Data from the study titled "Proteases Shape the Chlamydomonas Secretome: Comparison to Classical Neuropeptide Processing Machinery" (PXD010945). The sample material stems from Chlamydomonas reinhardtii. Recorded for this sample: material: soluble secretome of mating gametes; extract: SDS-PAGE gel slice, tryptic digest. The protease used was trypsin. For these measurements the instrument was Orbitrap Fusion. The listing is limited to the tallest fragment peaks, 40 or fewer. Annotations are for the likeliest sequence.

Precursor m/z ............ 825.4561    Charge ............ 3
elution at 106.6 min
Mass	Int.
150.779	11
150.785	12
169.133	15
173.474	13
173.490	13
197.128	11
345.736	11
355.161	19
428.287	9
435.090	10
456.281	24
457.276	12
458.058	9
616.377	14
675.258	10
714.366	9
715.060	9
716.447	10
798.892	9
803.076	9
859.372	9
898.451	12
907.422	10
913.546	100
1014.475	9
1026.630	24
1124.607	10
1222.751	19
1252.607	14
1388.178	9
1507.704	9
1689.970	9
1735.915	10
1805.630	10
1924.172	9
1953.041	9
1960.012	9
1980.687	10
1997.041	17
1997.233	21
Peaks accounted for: 616.377 y6, 913.546 y9 +PTV, 457.276 y9(2+), 1026.630 y10 +L, 1222.751 y12 +PV, 456.281 b5, 898.451 b9, 1252.607 b12 +PEQ, 428.287 a5, 355.161 internal PEQ
Interpretation: VVSGLPEDTPEQPVLPTVAGVTLR - probable
Elemental formula: C110H184N28O36
Error: +1.5 ppm
Backbone bonds with an ion: 6 of 23
Observed mass: 2473.346 Da